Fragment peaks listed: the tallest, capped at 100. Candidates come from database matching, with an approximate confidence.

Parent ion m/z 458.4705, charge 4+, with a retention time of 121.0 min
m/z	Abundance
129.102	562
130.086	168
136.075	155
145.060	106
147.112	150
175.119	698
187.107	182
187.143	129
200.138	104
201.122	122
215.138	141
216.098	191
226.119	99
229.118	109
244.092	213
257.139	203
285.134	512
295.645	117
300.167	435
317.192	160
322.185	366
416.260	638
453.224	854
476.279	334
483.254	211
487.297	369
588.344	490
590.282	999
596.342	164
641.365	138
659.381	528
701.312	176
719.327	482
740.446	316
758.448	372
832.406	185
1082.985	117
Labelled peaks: 175.12 = y1 +R, 322.19 = y2 +F, 453.22 = y3 +M, 590.28 = y4 +H, 295.65 = y4²⁺, 719.33 = y5 +E, 832.41 = y6 +L, 285.13 = b2 +HF, 701.31 = y5-H2O, 257.14 = a2, 201.12 = internal-VE-CO, 216.10 = internal-EN-CO, 229.12 = internal-VE, 244.09 = internal-EN
Sequence: HFKDVEENLEHMFR
Estimated confidence: 99%
Calculated mass: 1829.8519 Da
Bond coverage: 7 of 13
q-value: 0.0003
Neutral mass: 1829.853 Da
Order taken from the database: H1-F2, K3-N8

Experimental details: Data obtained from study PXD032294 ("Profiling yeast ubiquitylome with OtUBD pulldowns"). Sample organism: Saccharomyces cerevisiae. Conditions of this sample: material: whole cell lysate, affinity pulldown eluate; medium: YPD; time: mid-exponential phase. The protein sample was treated with trypsin for digestion. Tandem mass spectra were obtained on Q Exactive.